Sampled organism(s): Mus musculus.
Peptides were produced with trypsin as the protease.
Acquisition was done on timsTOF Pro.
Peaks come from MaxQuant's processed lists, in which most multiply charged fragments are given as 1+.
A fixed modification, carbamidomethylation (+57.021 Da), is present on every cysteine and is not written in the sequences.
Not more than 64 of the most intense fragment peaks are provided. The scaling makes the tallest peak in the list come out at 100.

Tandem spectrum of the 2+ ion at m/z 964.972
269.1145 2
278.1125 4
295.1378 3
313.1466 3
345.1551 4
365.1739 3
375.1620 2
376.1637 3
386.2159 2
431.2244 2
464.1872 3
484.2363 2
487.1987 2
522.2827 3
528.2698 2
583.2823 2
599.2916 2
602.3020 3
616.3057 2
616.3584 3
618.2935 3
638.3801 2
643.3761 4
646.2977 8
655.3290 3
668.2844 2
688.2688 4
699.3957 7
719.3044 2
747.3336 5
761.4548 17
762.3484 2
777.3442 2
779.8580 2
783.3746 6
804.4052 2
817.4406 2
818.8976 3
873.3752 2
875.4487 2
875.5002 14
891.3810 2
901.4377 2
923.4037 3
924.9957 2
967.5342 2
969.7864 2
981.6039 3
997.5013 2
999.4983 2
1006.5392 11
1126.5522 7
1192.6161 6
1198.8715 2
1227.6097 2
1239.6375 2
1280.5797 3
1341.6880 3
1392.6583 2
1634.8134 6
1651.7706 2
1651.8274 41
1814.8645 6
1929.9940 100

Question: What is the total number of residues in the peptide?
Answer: It has 15 residues.

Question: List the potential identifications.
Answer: NYPNTFWMNPQYLIK
Chance of being right: 99%

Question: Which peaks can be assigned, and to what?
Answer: 1651.8274 = y13 | 761.4548 = y6 | 875.5002 = y7 | 1006.5392 = y8 | 646.2977 = int PNTFW | 1634.8134 = y13-NH3 | 1192.6161 = y9 | 278.1125 = b2 | 923.4037 = b7 | 375.1620 = b3 | 719.3044 = b6-H2O

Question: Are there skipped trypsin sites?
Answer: Missed cleavages: none.

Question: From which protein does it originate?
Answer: Calpain-2 catalytic subunit (Capn2, O08529), residues 376 to 390; it is shared, with other genes numbering 2.

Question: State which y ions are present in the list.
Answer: y6, y7, y8, y9 and y13.